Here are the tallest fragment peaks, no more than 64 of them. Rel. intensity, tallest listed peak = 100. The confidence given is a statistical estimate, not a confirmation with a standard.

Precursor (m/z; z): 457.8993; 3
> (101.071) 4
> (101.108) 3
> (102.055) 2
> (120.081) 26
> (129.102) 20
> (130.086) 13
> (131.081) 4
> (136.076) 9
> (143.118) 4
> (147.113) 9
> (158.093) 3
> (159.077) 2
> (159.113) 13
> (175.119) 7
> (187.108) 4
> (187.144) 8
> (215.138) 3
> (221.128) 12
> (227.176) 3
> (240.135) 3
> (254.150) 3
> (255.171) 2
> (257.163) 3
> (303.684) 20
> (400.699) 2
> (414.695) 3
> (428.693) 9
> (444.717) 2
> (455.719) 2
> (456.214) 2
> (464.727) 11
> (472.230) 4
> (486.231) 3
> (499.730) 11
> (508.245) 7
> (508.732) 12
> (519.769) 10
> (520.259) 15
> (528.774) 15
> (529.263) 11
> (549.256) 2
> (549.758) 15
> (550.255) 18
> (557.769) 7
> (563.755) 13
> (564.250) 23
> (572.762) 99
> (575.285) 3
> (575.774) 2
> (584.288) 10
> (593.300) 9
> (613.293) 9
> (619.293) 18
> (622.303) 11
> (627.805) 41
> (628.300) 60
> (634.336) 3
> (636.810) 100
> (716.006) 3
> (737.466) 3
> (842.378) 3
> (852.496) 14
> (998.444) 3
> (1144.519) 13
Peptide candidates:
#1 VSELFLELQQK plus a calcium ion in place of two protons (+37.947 Da), site not determined: fairly confident, 90%
Protein's organism: Streptococcus mutans
Observed mass: 1370.676 Da
Fragment matches: imm. Q = 101.071, imm. K = 101.108, imm. E = 102.055, imm. F = 120.081, y1-H2O = 129.102, y1-NH3 = 130.086, y1 = 147.113, a2 = 159.113, b2 = 187.108, y2-H2O = 257.163, y7 2+ = 472.230, y8-H2O 2+ = 519.769, y8-NH3 2+ = 520.259, y8 2+ = 528.774, y9-H2O 2+ = 584.288, y9 2+ = 593.300, y10-H2O 2+ = 627.805, y10-NH3 2+ = 628.300, y10 2+ = 636.810

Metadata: The sample derives from Streptococcus mutans serotype C. Sample details: material: cytoplasmic membrane; medium: Terleckyj defined medium; genotype: wild type. Proteolysis was carried out with trypsin. Run on Q Exactive HF.